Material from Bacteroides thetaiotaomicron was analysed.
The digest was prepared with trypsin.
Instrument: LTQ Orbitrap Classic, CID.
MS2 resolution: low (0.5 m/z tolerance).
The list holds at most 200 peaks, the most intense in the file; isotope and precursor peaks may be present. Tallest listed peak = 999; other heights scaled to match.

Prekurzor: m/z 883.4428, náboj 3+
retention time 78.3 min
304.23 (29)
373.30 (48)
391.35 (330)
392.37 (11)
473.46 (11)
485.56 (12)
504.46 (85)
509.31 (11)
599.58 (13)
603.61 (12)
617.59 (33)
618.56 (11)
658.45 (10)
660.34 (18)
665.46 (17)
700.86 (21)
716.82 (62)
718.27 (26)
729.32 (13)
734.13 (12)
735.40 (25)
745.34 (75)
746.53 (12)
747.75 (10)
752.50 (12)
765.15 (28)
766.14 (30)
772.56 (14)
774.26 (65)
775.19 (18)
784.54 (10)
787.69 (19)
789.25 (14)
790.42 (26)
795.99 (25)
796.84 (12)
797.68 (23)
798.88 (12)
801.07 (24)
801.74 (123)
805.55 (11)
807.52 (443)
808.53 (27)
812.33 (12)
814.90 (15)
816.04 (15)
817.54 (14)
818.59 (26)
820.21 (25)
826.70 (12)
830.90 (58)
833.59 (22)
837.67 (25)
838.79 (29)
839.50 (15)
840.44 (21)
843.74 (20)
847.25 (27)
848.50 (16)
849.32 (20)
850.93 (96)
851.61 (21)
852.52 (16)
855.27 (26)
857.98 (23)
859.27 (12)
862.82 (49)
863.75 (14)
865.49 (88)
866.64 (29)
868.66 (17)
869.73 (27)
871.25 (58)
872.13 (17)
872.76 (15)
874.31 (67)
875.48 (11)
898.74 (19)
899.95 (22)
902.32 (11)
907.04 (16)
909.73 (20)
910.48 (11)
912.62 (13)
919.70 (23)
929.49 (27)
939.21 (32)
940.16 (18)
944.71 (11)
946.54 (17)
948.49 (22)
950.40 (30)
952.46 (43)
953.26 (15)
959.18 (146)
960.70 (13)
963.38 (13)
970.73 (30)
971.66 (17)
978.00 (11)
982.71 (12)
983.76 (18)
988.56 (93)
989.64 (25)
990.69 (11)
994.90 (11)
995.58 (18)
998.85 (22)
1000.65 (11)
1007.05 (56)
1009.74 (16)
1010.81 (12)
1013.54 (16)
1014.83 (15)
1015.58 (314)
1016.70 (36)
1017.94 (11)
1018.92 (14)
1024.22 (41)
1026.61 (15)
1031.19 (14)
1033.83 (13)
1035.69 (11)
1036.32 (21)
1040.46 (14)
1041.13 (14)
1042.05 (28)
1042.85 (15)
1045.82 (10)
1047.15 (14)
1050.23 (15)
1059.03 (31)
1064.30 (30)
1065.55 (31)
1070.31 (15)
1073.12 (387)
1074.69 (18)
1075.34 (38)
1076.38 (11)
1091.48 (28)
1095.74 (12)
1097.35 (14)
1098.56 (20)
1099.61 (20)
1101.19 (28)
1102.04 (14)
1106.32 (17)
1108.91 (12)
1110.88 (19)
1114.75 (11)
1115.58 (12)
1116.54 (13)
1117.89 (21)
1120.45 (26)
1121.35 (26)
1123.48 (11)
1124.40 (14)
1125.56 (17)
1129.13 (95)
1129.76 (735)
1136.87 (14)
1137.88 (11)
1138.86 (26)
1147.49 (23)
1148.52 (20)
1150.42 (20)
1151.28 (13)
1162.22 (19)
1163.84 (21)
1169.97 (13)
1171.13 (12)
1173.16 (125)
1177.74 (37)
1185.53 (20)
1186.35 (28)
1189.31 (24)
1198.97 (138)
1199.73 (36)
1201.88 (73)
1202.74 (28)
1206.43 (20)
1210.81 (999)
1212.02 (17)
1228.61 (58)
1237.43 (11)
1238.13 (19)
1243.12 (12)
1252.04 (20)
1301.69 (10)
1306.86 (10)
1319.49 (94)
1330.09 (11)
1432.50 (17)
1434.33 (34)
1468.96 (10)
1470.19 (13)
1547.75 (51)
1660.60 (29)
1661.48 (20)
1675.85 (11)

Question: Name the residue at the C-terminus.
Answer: Residue: arginine (R).

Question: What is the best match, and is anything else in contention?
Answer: DIPGDTSFLEMLDILNEQLISER (prob. 0.99)

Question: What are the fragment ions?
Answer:
304.23 → y2
391.35 → y3
392.37 → y3 iso1
504.46 → y4
745.34 → y6
746.53 → y6 iso1
830.90 → b15²⁺
874.31 → y7
875.48 → y7 iso1
952.46 → b17²⁺
988.56 → y8
989.64 → y8 iso1
1073.12 → b19²⁺
1075.34 → b10
1076.38 → b10 iso1
1129.76 → b20²⁺
1173.16 → b21²⁺
1210.81 → y21²⁺
1319.49 → b12
1547.75 → b14

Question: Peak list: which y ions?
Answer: y2, y3, y4, y6, y7, y8 and y21.

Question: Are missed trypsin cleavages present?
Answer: Missed sites: 0.

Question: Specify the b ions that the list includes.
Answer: b10, b12, b14, b15, b17, b19, b20 and b21.

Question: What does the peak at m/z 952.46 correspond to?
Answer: Identity of m/z 952.46: b17²⁺ - the first 17 residues (DIPGDTSFLEMLDILNE), charge 2+.